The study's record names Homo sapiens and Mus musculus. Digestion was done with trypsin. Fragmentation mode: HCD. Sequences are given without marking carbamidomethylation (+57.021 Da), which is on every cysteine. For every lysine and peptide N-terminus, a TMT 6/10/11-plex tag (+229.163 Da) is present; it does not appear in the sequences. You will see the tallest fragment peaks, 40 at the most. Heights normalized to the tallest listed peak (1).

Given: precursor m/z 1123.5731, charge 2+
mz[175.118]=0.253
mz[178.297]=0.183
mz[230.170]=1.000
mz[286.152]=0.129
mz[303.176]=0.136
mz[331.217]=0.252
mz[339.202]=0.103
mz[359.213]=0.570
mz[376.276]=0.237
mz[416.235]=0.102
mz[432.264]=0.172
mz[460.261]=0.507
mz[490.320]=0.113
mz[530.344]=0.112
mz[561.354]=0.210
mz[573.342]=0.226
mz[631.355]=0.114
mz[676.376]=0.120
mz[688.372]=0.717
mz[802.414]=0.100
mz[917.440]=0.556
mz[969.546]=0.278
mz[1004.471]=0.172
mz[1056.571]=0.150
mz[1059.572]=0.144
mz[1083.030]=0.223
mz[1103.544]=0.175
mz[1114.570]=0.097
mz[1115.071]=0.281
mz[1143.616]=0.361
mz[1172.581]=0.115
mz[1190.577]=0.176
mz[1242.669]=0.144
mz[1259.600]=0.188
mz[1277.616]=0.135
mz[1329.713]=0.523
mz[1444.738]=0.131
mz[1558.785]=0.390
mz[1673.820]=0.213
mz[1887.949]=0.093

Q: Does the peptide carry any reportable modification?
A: Yes. Present: deamidation on N6.

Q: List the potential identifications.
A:
* ETIDNN(+0.98)SVSSPLQSLQQR (99%)

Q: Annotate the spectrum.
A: 175.12: y1, 303.18: y2, 631.36: y5, 969.55: y8, 1056.57: y9, 1143.62: y10, 1242.67: y11, 1329.71: y12, 1444.74: y13, 1558.79: y14, 1673.82: y15, 1887.95: y17, 359.21: b1, 460.26: b2, 573.34: b3, 688.37: b4, 802.41: b5, 917.44: b6, 1004.47: b7, 1103.54: b8, 1190.58: b9, 1277.62: b10, 286.15: y2-NH3, 1172.58: b9-H2O, 1259.60: b10-H2O, 331.22: a1, 432.26: a2, 1114.57: p-H2O²⁺, 1115.07: p-NH3²⁺, 339.20: internal-PLQ, 230.17: intact tag

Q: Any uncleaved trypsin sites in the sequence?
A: No, none.

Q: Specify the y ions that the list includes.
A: y1, y2, y5, y8, y9, y10, y11, y12, y13, y14, y15 and y17.